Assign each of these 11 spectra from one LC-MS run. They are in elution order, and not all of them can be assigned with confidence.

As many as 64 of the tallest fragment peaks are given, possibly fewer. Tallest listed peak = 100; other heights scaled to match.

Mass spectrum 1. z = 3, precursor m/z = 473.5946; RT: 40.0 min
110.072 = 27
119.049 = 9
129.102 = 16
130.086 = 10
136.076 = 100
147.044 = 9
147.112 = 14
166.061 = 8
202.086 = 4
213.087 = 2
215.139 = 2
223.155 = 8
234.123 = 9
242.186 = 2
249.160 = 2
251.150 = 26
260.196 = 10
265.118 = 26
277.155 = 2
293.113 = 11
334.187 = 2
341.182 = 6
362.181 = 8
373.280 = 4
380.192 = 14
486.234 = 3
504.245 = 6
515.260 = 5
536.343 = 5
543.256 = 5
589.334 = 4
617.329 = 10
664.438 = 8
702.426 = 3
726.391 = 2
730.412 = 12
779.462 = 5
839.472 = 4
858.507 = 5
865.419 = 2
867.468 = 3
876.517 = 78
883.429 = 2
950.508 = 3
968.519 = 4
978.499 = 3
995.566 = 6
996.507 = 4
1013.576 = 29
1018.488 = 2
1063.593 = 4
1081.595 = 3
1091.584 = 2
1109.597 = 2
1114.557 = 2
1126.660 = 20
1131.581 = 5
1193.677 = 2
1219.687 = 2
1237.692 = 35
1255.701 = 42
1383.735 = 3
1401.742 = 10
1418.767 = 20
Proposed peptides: {"YELHPDKYILK": "99%"}
Modified residues: none
Calculated mass: 1417.7606 Da
Precursor error: +1.0 ppm
Matched intensity: 84%
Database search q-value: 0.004
Labelled peaks: {"Imm-H": 110.072, "y1-H2O": 129.102, "y1-NH3": 130.086, "Imm-Y": 136.076, "y1": 147.112, "int(PD)": 213.087, "int(LH-CO)": 223.155, "y2-H2O": 242.186, "int(YI-CO)": 249.160, "int(LH)": 251.150, "y2": 260.196, "a2": 265.118, "int(YI)": 277.155, "b2": 293.113, "int(PDK)": 341.182, "int(ELH-H2O)": 362.181, "y3": 373.280, "int(ELH)": 380.192, "int(PDKY)": 504.245, "a4": 515.260, "y4": 536.343, "b4": 543.256, "int(PDKYI)": 617.329, "y5": 664.438, "int(PDKYIL)": 730.412, "y6": 779.462, "y7-H2O": 858.507, "b7-H2O": 865.419, "y7": 876.517, "b7": 883.429, "y8-H2O": 995.566, "y8": 1013.576, "y9": 1126.660, "y10-H2O": 1237.692, "y10": 1255.701, "parent": 1418.767}

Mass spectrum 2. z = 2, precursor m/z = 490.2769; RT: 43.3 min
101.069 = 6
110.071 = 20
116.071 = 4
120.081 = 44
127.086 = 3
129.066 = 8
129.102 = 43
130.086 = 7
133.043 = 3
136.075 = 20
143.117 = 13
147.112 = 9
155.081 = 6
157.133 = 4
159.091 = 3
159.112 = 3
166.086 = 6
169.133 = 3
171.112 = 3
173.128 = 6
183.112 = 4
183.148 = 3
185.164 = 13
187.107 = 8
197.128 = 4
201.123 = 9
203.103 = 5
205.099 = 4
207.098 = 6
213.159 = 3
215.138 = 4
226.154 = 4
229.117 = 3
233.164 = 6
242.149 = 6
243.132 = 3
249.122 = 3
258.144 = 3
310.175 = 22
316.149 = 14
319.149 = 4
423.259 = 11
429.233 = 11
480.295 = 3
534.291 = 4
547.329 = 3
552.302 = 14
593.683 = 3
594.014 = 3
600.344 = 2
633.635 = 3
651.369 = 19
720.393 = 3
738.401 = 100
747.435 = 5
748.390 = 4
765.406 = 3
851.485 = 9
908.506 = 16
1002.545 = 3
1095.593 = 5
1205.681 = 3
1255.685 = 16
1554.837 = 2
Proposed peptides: {"AGISVELYK": "99%"}
Modified residues: none
Calculated mass: 978.5386 Da
Precursor error: +0.7 ppm
Matched intensity: 65%
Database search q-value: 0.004
Organism: Mus musculus
Labelled peaks: {"a2": 101.069, "b2": 129.066, "y1-H2O": 129.102, "y1-NH3": 130.086, "Imm-Y": 136.075, "int(GI-CO)": 143.117, "y1": 147.112, "int(SV-CO)": 159.112, "int(GI)": 171.112, "int(IS-CO)": 173.128, "int(IS-H2O)": 183.112, "int(SV)": 187.107, "int(IS)": 201.123, "int(EL-CO)": 215.138, "int(VE)": 229.117, "b3": 242.149, "int(EL)": 243.132, "int(GIS)": 258.144, "y2": 310.175, "int(SVE)": 316.149, "y3": 423.259, "int(ISVE)": 429.233, "y4-H2O": 534.291, "y4": 552.302, "y5": 651.369, "y6-H2O": 720.393, "y6": 738.401, "y7": 851.485, "y8": 908.506}

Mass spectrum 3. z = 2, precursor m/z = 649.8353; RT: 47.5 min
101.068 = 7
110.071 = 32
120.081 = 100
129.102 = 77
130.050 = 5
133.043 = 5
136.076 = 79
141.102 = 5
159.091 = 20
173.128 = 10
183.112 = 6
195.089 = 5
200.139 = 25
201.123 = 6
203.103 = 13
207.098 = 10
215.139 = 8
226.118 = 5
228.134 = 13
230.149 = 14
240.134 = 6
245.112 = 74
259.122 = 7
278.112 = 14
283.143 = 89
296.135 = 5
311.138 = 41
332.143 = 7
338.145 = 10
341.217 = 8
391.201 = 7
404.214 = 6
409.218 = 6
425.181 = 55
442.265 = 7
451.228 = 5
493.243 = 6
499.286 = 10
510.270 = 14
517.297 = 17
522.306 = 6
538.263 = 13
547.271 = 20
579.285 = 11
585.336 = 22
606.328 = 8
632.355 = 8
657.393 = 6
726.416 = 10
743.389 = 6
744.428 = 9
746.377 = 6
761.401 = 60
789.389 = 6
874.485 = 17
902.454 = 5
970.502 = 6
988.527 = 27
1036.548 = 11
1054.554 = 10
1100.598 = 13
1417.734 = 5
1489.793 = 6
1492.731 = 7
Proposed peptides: {"FYNILTKSSPE": "95%"}
Modified residues: none
Calculated mass: 1297.6554 Da
Precursor error: +0.5 ppm
Matched intensity: 63%
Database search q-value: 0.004
Organism: Mus musculus
Labelled peaks: {"Imm-F": 120.081, "y1-H2O": 130.050, "Imm-Y": 136.076, "int(NI-CO)": 200.139, "int(LT)": 215.139, "int(NI)": 228.134, "int(TK)": 230.149, "y2": 245.112, "int(YN)": 278.112, "a2": 283.143, "b2": 311.138, "y3": 332.143, "int(NIL)": 341.217, "int(TKSS)": 404.214, "b3": 425.181, "int(NILT)": 442.265, "a4": 510.270, "b4": 538.263, "y5": 547.271, "y7-H2O": 743.389, "y7": 761.401, "y8": 874.485, "y9": 988.527, "b9-H2O": 1036.548, "b9": 1054.554}

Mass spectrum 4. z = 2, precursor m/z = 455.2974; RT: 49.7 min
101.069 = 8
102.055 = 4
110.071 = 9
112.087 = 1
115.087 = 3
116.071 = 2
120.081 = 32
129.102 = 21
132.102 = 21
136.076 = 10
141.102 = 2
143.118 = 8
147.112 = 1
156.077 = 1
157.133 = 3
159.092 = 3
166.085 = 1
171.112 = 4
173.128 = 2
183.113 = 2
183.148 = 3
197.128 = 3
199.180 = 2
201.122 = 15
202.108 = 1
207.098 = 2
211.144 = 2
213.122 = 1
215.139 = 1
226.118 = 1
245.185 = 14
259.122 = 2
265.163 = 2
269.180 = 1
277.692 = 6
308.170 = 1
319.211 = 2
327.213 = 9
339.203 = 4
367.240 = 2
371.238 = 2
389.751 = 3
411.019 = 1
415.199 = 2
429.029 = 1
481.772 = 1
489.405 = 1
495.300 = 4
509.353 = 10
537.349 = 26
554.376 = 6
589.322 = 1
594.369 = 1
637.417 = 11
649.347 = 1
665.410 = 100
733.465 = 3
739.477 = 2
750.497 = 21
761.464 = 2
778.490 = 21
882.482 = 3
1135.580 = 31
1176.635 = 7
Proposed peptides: {"AVRPLQLL": "85%"}
Modified residues: none
Calculated mass: 908.5807 Da
Precursor error: -0.5 ppm
Matched intensity: 58%
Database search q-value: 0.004
Organism: Mus musculus
Labelled peaks: {"Imm-Q": 101.069, "Imm-R-NH3": 112.087, "y1": 132.102, "a2": 143.118, "b2": 171.112, "int(PL-CO)": 183.148, "int(PL)": 211.144, "y2": 245.185, "b5++": 269.180, "b3": 327.213, "int(PLQ)": 339.203, "b7++": 389.751, "int(RPLQ)": 495.300, "a5": 509.353, "b5": 537.349, "a6": 637.417, "b6": 665.410, "y6": 739.477, "a7": 750.497, "b7-NH3": 761.464, "b7": 778.490}

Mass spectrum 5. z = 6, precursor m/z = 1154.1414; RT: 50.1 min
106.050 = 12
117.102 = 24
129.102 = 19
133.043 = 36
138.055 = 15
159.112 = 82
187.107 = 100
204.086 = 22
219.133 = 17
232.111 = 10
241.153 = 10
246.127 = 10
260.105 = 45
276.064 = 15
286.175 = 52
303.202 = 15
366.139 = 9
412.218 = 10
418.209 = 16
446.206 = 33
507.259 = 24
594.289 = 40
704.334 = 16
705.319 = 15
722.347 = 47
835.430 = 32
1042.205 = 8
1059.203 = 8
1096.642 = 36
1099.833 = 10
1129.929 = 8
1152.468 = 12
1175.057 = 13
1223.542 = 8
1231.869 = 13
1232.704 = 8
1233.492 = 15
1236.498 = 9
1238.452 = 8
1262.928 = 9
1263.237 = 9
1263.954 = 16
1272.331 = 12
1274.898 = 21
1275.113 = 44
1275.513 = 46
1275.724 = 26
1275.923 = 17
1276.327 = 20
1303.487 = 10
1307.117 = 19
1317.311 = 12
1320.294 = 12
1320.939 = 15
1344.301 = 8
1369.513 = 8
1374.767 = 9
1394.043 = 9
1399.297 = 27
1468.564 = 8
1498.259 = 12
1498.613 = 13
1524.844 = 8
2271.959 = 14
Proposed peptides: no peptide assigned

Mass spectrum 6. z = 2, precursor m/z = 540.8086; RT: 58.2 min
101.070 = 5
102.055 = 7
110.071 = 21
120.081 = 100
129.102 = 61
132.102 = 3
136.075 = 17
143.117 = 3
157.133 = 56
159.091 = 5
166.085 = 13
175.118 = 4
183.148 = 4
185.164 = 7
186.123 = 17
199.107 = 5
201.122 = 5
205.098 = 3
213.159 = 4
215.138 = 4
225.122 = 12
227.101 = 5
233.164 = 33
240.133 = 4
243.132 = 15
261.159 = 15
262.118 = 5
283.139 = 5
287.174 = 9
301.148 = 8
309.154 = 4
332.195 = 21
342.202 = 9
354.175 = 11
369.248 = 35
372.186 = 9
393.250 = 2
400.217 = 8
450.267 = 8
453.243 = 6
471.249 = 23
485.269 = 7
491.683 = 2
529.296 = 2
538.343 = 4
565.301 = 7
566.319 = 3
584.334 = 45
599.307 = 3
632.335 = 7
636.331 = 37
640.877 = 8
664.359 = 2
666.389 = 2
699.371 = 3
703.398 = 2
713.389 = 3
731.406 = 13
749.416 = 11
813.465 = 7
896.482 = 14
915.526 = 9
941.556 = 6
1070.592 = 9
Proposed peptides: {"AIFLADGKVF": "99%"}
Modified residues: none
Calculated mass: 1079.6015 Da
Precursor error: +1.0 ppm
Matched intensity: 39%
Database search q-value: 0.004
Organism: Mus musculus
Labelled peaks: {"Imm-F": 120.081, "a2": 157.133, "y1": 166.085, "int(DGK)": 301.148, "b3": 332.195, "int(ADGK)": 372.186, "y3": 393.250, "b8-NH3++": 400.217, "y4": 450.267, "y6": 636.331, "y7-H2O": 731.406, "y7": 749.416, "y8": 896.482, "b9": 915.526}

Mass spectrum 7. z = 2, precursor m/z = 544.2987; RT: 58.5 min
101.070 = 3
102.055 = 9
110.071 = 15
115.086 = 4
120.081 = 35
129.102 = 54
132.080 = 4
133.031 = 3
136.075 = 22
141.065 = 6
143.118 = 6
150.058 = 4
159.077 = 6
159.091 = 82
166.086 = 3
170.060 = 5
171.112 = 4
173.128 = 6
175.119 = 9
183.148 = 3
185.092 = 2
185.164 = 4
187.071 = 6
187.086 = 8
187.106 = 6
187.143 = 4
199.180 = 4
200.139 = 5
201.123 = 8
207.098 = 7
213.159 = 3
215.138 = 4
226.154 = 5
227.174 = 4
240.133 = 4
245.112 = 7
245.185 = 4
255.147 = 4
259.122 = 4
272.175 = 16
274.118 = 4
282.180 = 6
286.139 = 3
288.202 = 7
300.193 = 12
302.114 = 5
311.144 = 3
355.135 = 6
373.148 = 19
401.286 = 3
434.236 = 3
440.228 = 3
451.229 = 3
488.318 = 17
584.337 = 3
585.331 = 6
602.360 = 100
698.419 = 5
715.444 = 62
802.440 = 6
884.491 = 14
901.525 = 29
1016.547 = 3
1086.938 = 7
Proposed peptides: unassigned

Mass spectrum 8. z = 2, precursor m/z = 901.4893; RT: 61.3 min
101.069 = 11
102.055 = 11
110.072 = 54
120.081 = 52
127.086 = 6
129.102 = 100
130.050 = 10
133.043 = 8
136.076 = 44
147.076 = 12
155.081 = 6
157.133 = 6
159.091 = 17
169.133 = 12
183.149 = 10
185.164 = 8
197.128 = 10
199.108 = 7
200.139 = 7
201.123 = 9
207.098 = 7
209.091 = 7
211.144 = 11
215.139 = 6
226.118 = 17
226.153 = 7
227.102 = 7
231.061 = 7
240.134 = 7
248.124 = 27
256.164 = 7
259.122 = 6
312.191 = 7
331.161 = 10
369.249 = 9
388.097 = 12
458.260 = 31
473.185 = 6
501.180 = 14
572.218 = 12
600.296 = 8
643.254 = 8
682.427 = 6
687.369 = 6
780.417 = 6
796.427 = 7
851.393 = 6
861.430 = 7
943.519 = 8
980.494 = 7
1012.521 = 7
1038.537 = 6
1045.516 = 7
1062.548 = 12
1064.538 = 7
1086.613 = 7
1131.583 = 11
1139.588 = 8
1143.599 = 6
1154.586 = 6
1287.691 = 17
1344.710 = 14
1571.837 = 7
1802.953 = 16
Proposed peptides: {"AKAQALVQYLEEPLTQ": "90%"}
Modified residues: none
Calculated mass: 1800.9622 Da
Precursor error: +1.0 ppm
Matched intensity: 21%
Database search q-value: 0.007
Organism: Mus musculus
Labelled peaks: {"Imm-Q": 101.069, "Imm-E": 102.055, "y1-NH3": 130.050, "Imm-Y": 136.076, "y1": 147.076, "b2": 200.139, "y2": 248.124, "y4": 458.260, "b7": 682.427, "b12": 1344.710}

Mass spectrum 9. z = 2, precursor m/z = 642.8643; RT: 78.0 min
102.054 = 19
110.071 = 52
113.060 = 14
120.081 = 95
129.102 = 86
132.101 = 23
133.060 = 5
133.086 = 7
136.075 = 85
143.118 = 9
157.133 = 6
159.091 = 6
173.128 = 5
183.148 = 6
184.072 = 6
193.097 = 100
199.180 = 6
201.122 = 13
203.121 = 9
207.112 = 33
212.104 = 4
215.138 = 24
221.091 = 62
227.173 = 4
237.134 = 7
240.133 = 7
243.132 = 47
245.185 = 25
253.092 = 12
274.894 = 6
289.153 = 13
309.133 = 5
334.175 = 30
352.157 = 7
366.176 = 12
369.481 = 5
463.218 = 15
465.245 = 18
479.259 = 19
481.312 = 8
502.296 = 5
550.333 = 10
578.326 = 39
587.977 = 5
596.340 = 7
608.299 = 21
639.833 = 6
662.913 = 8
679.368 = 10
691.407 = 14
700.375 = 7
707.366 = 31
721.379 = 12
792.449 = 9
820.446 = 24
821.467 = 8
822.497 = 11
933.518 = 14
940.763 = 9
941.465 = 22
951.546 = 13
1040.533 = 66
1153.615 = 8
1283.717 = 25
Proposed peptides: {"GYLELLDHVLL": "98%"}
Modified residues: none
Calculated mass: 1283.7125 Da
Precursor error: +1.2 ppm
Matched intensity: 56%
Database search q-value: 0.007
Organism: Mus musculus
Labelled peaks: {"Imm-E": 102.054, "Imm-H": 110.071, "y1": 132.101, "Imm-Y": 136.075, "a2": 193.097, "int(LE-CO)": 215.138, "b2": 221.091, "y2-H2O": 227.173, "int(HV)": 237.134, "int(LE)": 243.132, "y2": 245.185, "int(DH)": 253.092, "b3": 334.175, "int(LDH)": 366.176, "b4": 463.218, "int(LDHV)": 465.245, "int(LLDH)": 479.259, "y4": 481.312, "y5-H2O": 578.326, "y5": 596.340, "y6-H2O": 691.407, "b8": 941.465, "y8": 951.546, "b9": 1040.533, "b10": 1153.615}

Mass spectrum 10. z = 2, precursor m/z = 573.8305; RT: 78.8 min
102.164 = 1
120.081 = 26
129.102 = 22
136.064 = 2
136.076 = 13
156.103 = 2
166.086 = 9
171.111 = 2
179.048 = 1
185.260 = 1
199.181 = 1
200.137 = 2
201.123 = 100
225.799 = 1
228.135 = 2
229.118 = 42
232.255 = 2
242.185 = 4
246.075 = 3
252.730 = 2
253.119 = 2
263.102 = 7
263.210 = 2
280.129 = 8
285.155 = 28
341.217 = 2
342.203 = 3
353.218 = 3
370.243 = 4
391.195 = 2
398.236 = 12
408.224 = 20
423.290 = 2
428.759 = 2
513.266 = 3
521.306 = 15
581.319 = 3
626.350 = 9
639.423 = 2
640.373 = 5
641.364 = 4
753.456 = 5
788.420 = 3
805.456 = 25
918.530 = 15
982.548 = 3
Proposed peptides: {"DIIGNILKNF": "99%"}
Modified residues: none
Calculated mass: 1145.6445 Da
Precursor error: +1.7 ppm
Matched intensity: 75%
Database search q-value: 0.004
Organism: Mus musculus
Labelled peaks: {"Imm-F": 120.081, "y1": 166.086, "int(IG)": 171.111, "int(NI-CO)": 200.137, "a2": 201.123, "int(NI)": 228.135, "b2": 229.118, "int(LK)": 242.185, "y2-NH3": 263.102, "y2": 280.129, "int(IGN)": 285.155, "int(NIL)": 341.217, "b3": 342.203, "y3-NH3": 391.195, "int(IIGN)": 398.236, "y3": 408.224, "b5": 513.266, "y4": 521.306, "b6": 626.350, "y7": 805.456}

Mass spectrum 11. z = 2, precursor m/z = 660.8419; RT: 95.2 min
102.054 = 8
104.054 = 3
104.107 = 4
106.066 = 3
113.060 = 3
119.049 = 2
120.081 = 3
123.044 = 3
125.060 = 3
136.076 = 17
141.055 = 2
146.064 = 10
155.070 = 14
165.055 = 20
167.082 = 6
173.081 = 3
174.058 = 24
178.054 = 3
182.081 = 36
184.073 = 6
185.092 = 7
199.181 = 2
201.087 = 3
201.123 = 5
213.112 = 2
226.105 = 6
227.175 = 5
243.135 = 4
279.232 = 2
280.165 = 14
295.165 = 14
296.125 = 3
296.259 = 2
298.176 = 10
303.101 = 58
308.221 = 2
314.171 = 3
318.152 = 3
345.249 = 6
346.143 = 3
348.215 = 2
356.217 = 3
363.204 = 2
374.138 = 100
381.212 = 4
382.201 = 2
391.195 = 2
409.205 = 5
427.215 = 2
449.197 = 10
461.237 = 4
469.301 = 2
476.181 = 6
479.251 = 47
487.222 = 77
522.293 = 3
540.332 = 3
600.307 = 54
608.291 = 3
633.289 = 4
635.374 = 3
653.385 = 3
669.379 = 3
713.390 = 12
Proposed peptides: {"[Acetyl]-MEALILEPSLY": "99%"}
Modified residues: acetylation on the N-terminus
Calculated mass: 1319.6683 Da
Precursor error: +0.7 ppm
Matched intensity: 78%
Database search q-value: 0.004
Organism: Mus musculus
Labelled peaks: {"Imm-E": 102.054, "Imm-M": 104.054, "Imm-Y": 136.076, "a1": 146.064, "int(PS-H2O)": 167.082, "b1": 174.058, "y1": 182.081, "int(PS)": 185.092, "int(LI-CO)": 199.181, "int(EA)": 201.087, "int(SL)": 201.123, "int(LI)": 227.175, "int(LE)": 243.135, "int(PSL-H2O)": 280.165, "y2": 295.165, "int(PSL)": 298.176, "b2": 303.101, "int(EAL)": 314.171, "a3": 346.143, "int(ILE)": 356.217, "b3": 374.138, "y3": 382.201, "y4-H2O": 461.237, "int(LILE)": 469.301, "y4": 479.251, "b4": 487.222, "b5": 600.307, "y5": 608.291, "b6": 713.390}

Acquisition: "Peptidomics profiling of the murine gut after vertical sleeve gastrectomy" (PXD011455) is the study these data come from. Sample origin: Mus musculus. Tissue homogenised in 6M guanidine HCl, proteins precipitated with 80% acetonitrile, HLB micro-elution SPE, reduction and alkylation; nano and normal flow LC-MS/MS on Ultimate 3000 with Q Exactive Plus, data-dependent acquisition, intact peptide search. Sample conditions: extract: 80% acetonitrile supernatant, HLB solid phase extraction, reduced and alkylated peptides. Undigested sample; no protease applied.